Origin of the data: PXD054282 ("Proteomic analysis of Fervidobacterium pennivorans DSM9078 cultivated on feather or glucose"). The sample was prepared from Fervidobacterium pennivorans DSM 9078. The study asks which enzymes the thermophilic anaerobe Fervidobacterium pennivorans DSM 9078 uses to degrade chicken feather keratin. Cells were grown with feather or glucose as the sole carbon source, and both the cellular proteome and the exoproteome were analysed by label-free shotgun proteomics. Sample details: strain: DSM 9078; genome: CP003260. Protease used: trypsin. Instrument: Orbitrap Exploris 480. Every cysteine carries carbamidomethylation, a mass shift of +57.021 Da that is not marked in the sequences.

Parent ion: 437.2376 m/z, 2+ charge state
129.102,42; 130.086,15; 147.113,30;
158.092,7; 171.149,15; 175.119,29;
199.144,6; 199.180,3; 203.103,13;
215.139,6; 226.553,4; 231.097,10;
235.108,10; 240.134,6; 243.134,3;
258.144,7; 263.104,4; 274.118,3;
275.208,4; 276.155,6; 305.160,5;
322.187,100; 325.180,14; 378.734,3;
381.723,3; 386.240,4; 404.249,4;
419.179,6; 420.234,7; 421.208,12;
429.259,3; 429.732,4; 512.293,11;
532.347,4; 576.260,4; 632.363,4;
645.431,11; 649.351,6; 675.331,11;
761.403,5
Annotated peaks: 147.11 (y1), 276.16 (y2), 576.26 (y5), 675.33 (y6), 199.14 (b2), 129.10 (y1-H2O), 130.09 (y1-NH3), 258.14 (y2-H2O), 171.15 (a2)
Peptide call: VVVNGEEK 98%
Formula: C37H64N10O14
Theoretical neutral mass: 872.4603 Da
Precursor mass error: +0.3 ppm
Share of listed intensity explained: 31%
Cleavages seen: 4 of 7
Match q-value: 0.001
Protein: Uncharacterized protein (Ferpe_1032, H9UC97)
Location: 4-11
Species: Fervidobacterium pennivorans
Measured neutral mass: 872.461 Da